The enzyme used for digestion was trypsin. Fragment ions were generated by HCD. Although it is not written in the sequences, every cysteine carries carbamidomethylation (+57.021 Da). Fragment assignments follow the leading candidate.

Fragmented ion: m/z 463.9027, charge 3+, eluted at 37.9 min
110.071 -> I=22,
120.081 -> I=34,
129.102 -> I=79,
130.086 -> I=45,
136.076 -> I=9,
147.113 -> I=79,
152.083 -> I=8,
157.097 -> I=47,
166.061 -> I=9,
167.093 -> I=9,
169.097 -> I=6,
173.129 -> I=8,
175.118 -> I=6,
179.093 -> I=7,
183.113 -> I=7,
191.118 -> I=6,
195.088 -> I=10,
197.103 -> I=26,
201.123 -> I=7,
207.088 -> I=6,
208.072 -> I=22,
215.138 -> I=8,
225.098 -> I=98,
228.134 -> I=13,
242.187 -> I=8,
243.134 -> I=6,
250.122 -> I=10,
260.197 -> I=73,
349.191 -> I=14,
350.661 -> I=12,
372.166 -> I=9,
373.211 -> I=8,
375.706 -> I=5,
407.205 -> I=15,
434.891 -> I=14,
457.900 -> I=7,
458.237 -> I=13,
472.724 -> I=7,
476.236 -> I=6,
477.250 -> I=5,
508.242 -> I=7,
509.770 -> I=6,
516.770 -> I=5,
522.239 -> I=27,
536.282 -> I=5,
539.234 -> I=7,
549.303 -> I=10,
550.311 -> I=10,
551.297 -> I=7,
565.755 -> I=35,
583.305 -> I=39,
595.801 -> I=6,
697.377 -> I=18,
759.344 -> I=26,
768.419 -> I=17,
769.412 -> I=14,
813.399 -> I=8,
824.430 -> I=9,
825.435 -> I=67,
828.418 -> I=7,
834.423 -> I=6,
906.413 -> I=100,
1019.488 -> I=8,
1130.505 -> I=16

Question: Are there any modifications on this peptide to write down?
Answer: No.

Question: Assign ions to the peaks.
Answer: 147.113: y1; 260.197: y2; 509.770: y9(2+); 583.305: y10(2+); 434.891: y11(3+); 225.098: b2; 372.166: b3; 350.661: b6(2+); 813.399: b7; 407.205: b7(2+); 472.724: b8(2+); 508.242: b9(2+); 1130.505: b10; 565.755: b10(2+); 129.102: y1-H2O; 130.086: y1-NH3; 242.187: y2-H2O; 207.088: b2-H2O; 197.103: a2; 457.900: precursor-H2O(3+); 110.071: imm H; 120.081: imm F

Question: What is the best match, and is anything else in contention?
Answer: SHFGRDLMADLK - very strong